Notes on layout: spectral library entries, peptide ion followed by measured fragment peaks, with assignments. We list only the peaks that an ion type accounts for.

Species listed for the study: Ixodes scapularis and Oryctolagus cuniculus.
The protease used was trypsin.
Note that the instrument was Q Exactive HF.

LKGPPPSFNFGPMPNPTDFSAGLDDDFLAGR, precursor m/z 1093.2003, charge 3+
(232.142 14) y2
(242.187 6) b2
(296.126 9) internal PTD-H2O
(303.180 15) y3
(314.137 21) internal PTD
(416.264 11) y4
(461.210 10) internal PTDF
(525.234 20) internal PNPTD
(543.263 4) internal PPSFN
(548.241 6) internal PTDFS
(563.336 49) y5
(640.312 5) internal PPPSFN
(678.364 33) y6
(793.390 39) y7
(824.475 8) b8
(848.900 21) y16(2+)
(908.417 50) y8
(938.515 9) b9
(945.438 6) y18-H2O(2+)
(954.445 12) y18(2+)
(954.952 16) y18(2+) 13C
(1021.505 22) y9
(1078.524 100) y10
(1085.591 12) b10
(1142.617 12) b11
(1149.563 57) y11
(1218.595 4) y12-H2O
(1236.594 65) y12
(1353.679 10) b13-NH3
(1370.701 53) b13
(1383.667 42) y13
(1498.693 25) y14
(1564.779 6) b15-NH3
(1581.798 26) b15
(1599.746 7) y15
(1696.795 33) y16
(1810.822 5) y17
(1907.892 11) y18
Match probability: 99%